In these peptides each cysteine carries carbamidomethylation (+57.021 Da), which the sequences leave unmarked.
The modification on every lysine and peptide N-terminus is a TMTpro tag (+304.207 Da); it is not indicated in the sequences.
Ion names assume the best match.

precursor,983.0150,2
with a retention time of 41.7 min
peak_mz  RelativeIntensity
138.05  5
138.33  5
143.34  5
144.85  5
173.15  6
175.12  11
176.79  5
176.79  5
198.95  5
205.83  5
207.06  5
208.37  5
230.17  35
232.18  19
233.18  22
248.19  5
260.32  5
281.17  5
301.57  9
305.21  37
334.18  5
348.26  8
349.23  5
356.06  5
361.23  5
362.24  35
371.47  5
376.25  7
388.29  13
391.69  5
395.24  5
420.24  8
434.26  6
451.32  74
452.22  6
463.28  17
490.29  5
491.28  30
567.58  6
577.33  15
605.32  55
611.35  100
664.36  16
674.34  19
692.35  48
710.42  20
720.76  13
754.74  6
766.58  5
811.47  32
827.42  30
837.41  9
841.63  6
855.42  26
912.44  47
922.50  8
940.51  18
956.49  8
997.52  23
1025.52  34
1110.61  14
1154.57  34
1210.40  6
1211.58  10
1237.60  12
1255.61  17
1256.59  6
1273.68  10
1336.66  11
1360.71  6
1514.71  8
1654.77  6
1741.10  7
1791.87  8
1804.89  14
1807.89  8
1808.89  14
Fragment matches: 451.32 -> y1, 611.35 -> y2, 710.42 -> y3, 811.47 -> y4, 940.51 -> y5, 1110.61 -> y7, 1273.68 -> y8, 1360.71 -> y9, 362.24 -> b1, 491.28 -> b2, 605.32 -> b3, 692.35 -> b4, 855.42 -> b5, 912.44 -> b6, 1025.52 -> b7, 1154.57 -> b8, 1255.61 -> b9, 1514.71 -> b11, 922.50 -> y5-H2O, 674.34 -> b4-H2O, 837.41 -> b5-H2O, 1237.60 -> b9-H2O, 1336.66 -> b10-H2O, 463.28 -> a2, 577.33 -> a3, 664.36 -> a4, 827.42 -> a5, 997.52 -> a7, 334.18 -> int(YGL), 305.21 -> tag ion
Possible peptides: {"GENSYGLETVCK": 0.99}
Calculated monoisotopic mass: 1964.0170 Da
Share of listed intensity explained: 69%
Bond coverage: 11 of 11
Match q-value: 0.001
Source protein: Phosphatidylinositol-3,5-bisphosphate 3-phosphatase MTMR2 (Mtmr2, A6JN73)
Location: 145-156
Protein's organism: Rattus norvegicus
Residues the ladder does not order: none

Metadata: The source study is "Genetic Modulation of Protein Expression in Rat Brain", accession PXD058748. This one is from Rattus norvegicus. Conditions of this sample: material: whole brain. Proteins were subjected to digestion with trypsin. Acquisition details: instrument Orbitrap Fusion, fragmentation HCD.